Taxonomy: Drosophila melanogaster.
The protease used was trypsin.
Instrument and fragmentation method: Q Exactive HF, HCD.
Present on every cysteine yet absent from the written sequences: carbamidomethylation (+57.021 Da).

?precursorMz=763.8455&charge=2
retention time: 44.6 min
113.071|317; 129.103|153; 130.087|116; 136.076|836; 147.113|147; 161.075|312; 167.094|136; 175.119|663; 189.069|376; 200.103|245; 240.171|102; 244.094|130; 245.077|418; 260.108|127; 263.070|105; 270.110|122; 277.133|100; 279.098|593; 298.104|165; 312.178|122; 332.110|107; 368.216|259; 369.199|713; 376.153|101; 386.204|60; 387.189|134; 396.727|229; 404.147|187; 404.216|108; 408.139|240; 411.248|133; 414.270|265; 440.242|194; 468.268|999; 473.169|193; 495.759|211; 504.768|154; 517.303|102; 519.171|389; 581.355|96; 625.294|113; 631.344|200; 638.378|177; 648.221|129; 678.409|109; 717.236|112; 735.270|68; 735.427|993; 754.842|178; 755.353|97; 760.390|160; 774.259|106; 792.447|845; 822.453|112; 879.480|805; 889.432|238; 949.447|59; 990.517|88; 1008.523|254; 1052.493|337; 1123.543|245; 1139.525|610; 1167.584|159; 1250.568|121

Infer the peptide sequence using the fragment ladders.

The neutral mass is 1525.676 Da for the 2+ precursor at m/z 763.8455.

The y ladder begins at 19.018 (water plus a proton) and is read from the C-terminus:
y1 147.113: +128.095 = K
y3 404.216: +257.103 = a gap that may be A + W, or C(+57.02) + P, or E + Q (this step gives no order)
y4 517.303: +113.087 = L/I
y5 631.344: +114.041 = N
y6 760.390: +129.046 = E
y7 889.432: +129.042 = E
y8 1052.493: +163.061 = Y
y9 1139.525: +87.032 = S
Last y ion to MH+: 387.16 = a gap of unknown composition

The b ladder begins at 1.007 (a proton) and is read from the N-terminus:
b2 189.069: +188.062 = a gap that may be G + M, or S + T (this step gives no order)
b3 260.108: +71.039 = A

The complement of y 1139.525 lies 128.06 from b 260.108: Q

These singly charged ions give only part of the sequence: [188.062]AQSYEENL[257.103]K. Any L could be I.

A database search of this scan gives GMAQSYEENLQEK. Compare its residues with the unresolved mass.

- GM: calculated 188.062, observed 188.062
- QE: calculated 257.101, observed 257.103
Whole peptide: calculated 1525.672 Da, measured 1525.676.

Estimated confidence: high
What each peak is: 136.076 (imm. Y); 1139.525 (y(9)); 189.069 (b(2)); 1052.493 (y(8)); 161.075 (a(2)); 889.432 (y(7)); 631.344 (y(5)); 754.842 (p-H2O^2); 760.390 (y(6)); 129.103 (y(1)-H2O); 147.113 (y(1)); 387.189 (y(3)-NH3); 260.108 (b(3)); 1250.568 (y(10)-NH3); 130.087 (y(1)-NH3); 625.294 (y(10)-H2O^2); 404.216 (y(3)); 517.303 (y(4)); 386.204 (y(3)-H2O)